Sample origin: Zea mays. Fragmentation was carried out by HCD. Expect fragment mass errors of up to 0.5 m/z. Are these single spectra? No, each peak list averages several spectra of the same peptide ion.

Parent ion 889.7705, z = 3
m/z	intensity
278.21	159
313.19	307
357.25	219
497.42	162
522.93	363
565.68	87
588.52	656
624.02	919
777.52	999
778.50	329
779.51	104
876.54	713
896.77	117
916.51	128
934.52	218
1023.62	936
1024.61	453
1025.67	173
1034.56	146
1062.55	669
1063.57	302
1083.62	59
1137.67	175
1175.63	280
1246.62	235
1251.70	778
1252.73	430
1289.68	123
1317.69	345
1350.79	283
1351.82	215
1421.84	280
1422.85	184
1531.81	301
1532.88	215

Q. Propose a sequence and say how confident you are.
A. YDREGEPSQLAAVDIFVSTVDPMK
Conf.: high
Other contenders: none

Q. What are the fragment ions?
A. y2 = 278.21, y3-H2O = 357.25, b10²⁺ = 588.52, b11²⁺ = 624.02, y7 = 777.52, y7 isotope = 778.50, y8 = 876.54, b16²⁺ = 896.77, b8-H2O = 916.51, b8 = 934.52, y9 = 1023.62, y9 isotope = 1024.61, a9 = 1034.56, b9 = 1062.55, b9 isotope = 1063.57, b10 = 1175.63, b11 = 1246.62, y11 = 1251.70, a12 = 1289.68, b12 = 1317.69, y12 = 1350.79, y12 isotope = 1351.82, y13 = 1421.84, y13 isotope = 1422.85, b14 = 1531.81, b14 isotope = 1532.88

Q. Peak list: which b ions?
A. b8, b9, b10, b11, b12, b14 and b16.

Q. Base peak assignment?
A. What appears at m/z 777.52 is y7, namely the last 7 residues (STVDPMK), charge 1+.

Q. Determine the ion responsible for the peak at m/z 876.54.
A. The ion y8 gives the peak at m/z 876.54; it corresponds to the last 8 residues (VSTVDPMK), charge 1+.